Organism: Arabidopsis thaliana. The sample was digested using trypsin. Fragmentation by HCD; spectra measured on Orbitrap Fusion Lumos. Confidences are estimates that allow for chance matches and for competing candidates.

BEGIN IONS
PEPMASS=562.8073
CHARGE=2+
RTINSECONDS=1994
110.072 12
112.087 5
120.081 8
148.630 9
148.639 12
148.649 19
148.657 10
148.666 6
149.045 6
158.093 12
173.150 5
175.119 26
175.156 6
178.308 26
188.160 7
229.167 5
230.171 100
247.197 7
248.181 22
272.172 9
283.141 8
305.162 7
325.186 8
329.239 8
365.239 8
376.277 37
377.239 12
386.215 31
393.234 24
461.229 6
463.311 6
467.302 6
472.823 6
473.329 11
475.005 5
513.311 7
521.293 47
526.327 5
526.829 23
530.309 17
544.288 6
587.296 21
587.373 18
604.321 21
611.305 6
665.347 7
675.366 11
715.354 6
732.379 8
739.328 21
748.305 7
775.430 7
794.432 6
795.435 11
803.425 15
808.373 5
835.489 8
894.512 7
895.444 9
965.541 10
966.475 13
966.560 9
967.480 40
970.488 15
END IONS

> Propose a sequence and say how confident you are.
* [TMT6plex]-YQPGQFR [near certain]

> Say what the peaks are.
tag ion (230.171) | b(2) (521.293) | y(1) (175.119) | b(1) (393.234) | y(5) (604.321) | y(5)-NH3 (587.296) | b(5) (803.425) | y(1)-NH3 (158.093) | b(4) (675.366) | a(1) (365.239) | y(6) (732.379) | immonium F (120.081) | QPG internal (283.141) | y(2)-NH3 (305.162) | a(5) (775.430) | y(6)-NH3 (715.354) | immonium R-NH3 (112.087)